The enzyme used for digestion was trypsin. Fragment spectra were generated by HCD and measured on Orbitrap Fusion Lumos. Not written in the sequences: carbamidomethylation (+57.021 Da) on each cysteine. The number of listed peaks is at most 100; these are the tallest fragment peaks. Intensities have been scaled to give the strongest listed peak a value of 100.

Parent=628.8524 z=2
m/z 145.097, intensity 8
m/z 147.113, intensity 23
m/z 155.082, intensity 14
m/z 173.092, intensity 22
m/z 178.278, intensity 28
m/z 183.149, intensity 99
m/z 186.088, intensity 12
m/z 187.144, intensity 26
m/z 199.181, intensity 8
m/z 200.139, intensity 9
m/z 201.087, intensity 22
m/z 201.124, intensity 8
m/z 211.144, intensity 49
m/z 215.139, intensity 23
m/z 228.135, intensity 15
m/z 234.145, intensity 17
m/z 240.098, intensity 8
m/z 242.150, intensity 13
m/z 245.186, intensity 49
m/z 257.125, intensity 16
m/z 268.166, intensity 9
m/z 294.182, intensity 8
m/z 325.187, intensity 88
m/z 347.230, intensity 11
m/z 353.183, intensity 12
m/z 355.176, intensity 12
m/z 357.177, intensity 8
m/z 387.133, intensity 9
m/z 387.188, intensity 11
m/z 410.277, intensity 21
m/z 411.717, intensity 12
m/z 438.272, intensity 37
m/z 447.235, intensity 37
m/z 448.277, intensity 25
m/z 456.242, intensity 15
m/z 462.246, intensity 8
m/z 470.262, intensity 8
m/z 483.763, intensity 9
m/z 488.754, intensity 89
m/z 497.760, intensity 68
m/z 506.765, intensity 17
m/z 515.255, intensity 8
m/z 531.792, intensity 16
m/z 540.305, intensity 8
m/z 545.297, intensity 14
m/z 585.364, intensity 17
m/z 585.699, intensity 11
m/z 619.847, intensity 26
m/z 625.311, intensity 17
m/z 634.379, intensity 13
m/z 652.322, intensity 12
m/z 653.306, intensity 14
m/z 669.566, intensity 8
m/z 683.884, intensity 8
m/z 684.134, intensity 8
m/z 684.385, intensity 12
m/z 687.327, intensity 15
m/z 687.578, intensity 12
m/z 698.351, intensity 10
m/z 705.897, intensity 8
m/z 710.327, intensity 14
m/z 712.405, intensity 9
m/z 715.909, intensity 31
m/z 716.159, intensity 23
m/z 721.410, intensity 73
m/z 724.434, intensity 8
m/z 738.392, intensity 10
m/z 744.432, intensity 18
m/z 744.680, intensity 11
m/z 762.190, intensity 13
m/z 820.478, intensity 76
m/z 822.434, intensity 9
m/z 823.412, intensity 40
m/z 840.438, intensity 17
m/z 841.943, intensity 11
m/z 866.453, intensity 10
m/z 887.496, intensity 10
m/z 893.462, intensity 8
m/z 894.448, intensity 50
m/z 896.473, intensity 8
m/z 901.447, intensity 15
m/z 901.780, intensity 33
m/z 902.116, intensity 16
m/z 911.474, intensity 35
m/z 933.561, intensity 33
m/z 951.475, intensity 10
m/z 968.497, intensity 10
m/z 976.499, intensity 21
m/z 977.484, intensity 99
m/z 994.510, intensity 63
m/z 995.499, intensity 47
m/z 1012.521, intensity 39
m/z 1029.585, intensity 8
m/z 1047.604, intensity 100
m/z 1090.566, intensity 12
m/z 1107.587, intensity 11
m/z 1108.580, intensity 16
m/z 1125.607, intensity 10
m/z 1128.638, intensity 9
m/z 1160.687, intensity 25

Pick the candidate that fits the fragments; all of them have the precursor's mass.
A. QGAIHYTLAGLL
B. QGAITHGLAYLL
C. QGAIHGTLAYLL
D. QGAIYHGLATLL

Candidate D: QGAIYHGLATLL.

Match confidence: 0.99
Peak annotations:
186.088  b2
240.098  b3-NH3
242.150  internal-GAI
245.186  y2
257.125  b3
353.183  b4-NH3
355.176  b7-H2O^2+
411.717  b8-H2O^2+
447.235  b9-H2O^2+
456.242  b9^2+
497.760  b10-H2O^2+
506.765  b10^2+
619.847  parent-H2O^2+
652.322  b6-H2O
653.306  b6-NH3
710.327  b7-NH3
724.434  y7
822.434  b8-H2O
823.412  b8-NH3
840.438  b8
887.496  y8
893.462  b9-H2O
894.448  b9-NH3
911.474  b9
994.510  b10-H2O
995.499  b10-NH3
1012.521  b10
1107.587  b11-H2O
1108.580  b11-NH3
1125.607  b11
1128.638  y11